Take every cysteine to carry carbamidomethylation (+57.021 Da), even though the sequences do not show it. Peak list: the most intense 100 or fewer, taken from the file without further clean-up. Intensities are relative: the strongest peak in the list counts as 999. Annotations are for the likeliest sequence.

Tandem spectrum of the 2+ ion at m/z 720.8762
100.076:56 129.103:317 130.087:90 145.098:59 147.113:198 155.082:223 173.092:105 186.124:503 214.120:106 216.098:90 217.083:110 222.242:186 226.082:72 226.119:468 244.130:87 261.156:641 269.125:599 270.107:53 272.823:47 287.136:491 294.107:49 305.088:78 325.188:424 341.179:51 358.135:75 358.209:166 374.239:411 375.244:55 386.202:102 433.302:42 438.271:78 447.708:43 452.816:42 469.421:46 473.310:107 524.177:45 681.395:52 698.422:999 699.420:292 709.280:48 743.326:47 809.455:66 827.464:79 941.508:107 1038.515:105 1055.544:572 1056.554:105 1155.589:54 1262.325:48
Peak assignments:
- 129.103: y1-H2O
- 130.087: y1-NH3
- 145.098: a2
- 147.113: y1
- 155.082: b2-H2O
- 173.092: b2
- 186.124: int NV-CO
- 214.120: int NV
- 216.098: int TN
- 226.119: int PQ
- 244.130: y2-NH3
- 261.156: y2
- 269.125: b3-H2O
- 270.107: b3-NH3
- 287.136: b3
- 325.188: int PQV
- 358.135: int NNE
- 358.209: a4
- 374.239: y3
- 375.244: y3 M+1
- 386.202: b4
- 438.271: int PQVL
- 473.310: y4
- 681.395: y6-NH3
- 698.422: y6
- 699.420: y6 M+1
- 743.326: b7
- 809.455: y7-H2O
- 827.464: y7
- 941.508: y8
- 1038.515: y9-NH3
- 1055.544: y9
- 1056.554: y9 M+1
Peptide call: ATNVNNEPQVLNK, probability 0.99
Chemical formula: C60H101N19O22 | Calculated monoisotopic mass: 1439.7369 Da | Mass error: +0.7 ppm | Explained intensity: 89% | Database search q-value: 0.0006 | From protein: Uncharacterized protein (SMACR_08821, A0A8S8ZIH0) | Protein positions: 15-27

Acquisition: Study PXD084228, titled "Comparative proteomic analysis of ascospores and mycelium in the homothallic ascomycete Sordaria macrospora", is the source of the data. Sample species: Sordaria macrospora. Sample details: genotype: wild type; medium: SWG medium. Digestion protease: trypsin. Fragmentation: HCD; instrument: Q Exactive HF.